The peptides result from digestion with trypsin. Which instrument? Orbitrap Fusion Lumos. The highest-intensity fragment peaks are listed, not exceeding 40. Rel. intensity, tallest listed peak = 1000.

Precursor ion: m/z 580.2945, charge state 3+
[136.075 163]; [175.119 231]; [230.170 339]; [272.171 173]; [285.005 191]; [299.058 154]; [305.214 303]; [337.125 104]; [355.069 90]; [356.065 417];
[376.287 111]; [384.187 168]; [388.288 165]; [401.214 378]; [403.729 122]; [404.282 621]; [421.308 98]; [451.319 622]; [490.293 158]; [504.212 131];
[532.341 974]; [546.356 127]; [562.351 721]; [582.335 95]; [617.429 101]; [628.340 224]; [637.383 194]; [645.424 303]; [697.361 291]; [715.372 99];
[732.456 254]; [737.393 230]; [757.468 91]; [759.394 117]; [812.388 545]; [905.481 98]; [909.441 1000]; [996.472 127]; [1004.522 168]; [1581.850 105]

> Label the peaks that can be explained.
{"175.119": "y1", "401.214": "y3", "628.340": "y6", "504.212": "y9²⁺", "404.282": "b1", "532.341": "b2", "645.424": "b3", "732.456": "b4", "384.187": "y3-NH3", "697.361": "y7-H3PO4", "812.388": "y8-H3PO4", "909.441": "y9-H3PO4", "996.472": "y10-H3PO4", "376.287": "a1", "617.429": "a3", "305.214": "intact tag"}

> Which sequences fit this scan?
(tmtpro)-VQISPDS(ph)GGLPER
Confidence in the match: 99%

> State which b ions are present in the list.
b1, b2, b3 and b4.

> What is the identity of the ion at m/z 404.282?
The peak at m/z 404.282 is assigned to b1, which represents the first residue (V), charge 1+.